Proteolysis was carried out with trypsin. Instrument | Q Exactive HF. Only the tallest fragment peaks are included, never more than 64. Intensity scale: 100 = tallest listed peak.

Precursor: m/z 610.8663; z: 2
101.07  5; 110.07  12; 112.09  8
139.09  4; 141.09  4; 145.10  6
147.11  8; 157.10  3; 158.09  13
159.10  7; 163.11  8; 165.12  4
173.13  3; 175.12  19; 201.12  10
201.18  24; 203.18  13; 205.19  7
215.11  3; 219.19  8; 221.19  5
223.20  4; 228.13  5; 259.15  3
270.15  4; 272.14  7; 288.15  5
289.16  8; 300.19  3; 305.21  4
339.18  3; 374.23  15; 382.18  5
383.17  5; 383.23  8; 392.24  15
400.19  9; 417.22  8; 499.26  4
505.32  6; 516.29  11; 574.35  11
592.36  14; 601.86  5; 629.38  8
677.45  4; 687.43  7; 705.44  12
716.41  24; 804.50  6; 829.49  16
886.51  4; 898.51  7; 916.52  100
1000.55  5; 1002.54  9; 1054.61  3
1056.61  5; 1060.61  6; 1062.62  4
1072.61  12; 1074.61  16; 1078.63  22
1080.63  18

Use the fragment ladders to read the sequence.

Taking the precursor at m/z 610.8663 with its charge of 2+, we get a neutral mass of 1219.718 Da.

y series | from C-terminus | start H2O + H+ (19.018):
y1 175.12: +156.10 = R
y? 289.16: +114.04 = perhaps N, or G + G
y? 417.22: +128.06 = Q
y? 516.29: +99.07 = V
y? 629.38: +113.09 = L/I
y? 716.41: +87.03 = S
y? 829.49: +113.08 = L/I
Interval from the last y ion to the full peptide (MH+): 391.24 = S with the terminal +304.21

The b-ion series, read from the N-terminus, with a start of 1.007 (one proton):
b1 392.24: +391.23 = S with the terminal +304.21
b2 505.32: +113.08 = L/I
b3 592.36: +87.04 = S
b4 705.44: +113.08 = L/I
b5 804.50: +99.06 = V

Putting the steps together: (+304.21)-SLSLVQ[114.04]R. This is not a full sequence. Each L may be isoleucine.

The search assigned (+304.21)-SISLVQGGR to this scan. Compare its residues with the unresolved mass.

Gap 114.04 -> GG (114.043)
Its calculated mass is 1219.719 Da, and the precursor gives 1219.718.

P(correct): 99%
Fragment assignments:
101.07 → imm Q
112.09 → imm R-NH3
158.09 → y1-NH3
175.12 → y1
215.11 → y2-NH3
272.14 → y3-NH3
289.16 → y3
300.19 → internal SLV
305.21 → cleaved tag
392.24 → b1
400.19 → y4-NH3
417.22 → y4
499.26 → y5-NH3
505.32 → b2
516.29 → y5
574.35 → b3-H2O
592.36 → b3
601.86 → precursor-H2O++
629.38 → y6
677.45 → a4
687.43 → b4-H2O
705.44 → b4
716.41 → y7
804.50 → b5
829.49 → y8